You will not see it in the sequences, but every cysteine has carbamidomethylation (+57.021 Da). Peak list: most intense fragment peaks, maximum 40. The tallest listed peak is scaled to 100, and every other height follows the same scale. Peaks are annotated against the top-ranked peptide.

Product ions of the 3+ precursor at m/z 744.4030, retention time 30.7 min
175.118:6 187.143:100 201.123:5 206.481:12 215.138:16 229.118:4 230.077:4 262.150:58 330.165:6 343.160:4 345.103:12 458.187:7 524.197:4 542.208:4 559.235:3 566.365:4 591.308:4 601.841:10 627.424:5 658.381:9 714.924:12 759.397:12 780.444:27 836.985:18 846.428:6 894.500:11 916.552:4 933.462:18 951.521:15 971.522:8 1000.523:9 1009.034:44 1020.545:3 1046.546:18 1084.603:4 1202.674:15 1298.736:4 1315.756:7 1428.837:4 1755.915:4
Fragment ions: y1 (175.118), y11 (1202.674), y11++ (601.841), y12 (1315.756), y12++ (658.381), y13 (1428.837), y13++ (714.924), y14++ (780.444), y15++ (836.985), y16++ (894.500), y17++ (951.521), y18++ (1009.034), b2 (215.138), b3 (330.165), b5 (559.235), y12-NH3 (1298.736), y18-NH3++ (1000.523), b5-NH3 (542.208), a2 (187.143), int. LS (201.123), int. LD (229.118), int. DN (230.077), int. LDN (343.160), int. DND (345.103), int. LDND (458.187)
ID: TLDNDIMLIKLSSP(ox)VTLN(deam)AR
Reliability: 90%
PTMs: oxidation on P14 and deamidation on N18
Chemical formula: C96H167N25O33S
Calculated monoisotopic mass: 2230.1879 Da
Cleavages seen: 9 of 19
Residues whose order the peaks leave open: T1-L2, K10-A19

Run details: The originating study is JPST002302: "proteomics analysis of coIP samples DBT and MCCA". Biological source: Mus musculus. Conditions of this sample: genotype: wild type; treatment: IgG control pull-down. The digest was prepared with trypsin. Mass spectrometer Q Exactive, fragmentation HCD.